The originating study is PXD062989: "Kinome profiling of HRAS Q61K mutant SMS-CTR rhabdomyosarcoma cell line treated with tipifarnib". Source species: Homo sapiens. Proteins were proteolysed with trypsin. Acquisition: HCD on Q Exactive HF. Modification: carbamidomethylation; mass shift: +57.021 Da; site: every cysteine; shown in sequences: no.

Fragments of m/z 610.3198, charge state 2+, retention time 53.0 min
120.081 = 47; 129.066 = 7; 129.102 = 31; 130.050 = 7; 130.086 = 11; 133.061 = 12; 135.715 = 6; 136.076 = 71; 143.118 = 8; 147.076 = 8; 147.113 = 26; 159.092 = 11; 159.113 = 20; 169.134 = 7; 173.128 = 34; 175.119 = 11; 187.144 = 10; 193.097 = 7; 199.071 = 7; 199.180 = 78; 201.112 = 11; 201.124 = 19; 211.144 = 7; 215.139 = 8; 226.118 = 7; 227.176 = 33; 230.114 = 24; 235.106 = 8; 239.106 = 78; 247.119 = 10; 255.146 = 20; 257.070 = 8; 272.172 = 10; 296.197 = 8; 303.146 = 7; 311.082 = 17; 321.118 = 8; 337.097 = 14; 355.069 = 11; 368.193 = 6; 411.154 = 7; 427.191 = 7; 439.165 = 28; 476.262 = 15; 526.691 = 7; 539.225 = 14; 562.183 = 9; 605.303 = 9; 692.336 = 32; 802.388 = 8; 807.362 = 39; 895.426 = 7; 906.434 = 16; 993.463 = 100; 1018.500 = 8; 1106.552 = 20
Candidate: ILSVDSEGFPR [99%]
Chemical formula: C54H86N14O18
Error: +0.5 ppm
Explained intensity: 46%
Protein: Integrator complex assembly factor BRAT1 (BRAT1, Q6PJG6)
Position in protein: 599-609
Neutral mass: 1218.625 Da
Fragment assignments: imm F (120.081), int LS-CO (173.128), y1 (175.119), a2 (199.180), int LS (201.124), b2 (227.176), y2-NH3 (255.146), y2 (272.172), b3-H2O (296.197), y4 (476.262), y5 (605.303), y6 (692.336), y7 (807.362), y8 (906.434), y9 (993.463), y10 (1106.552)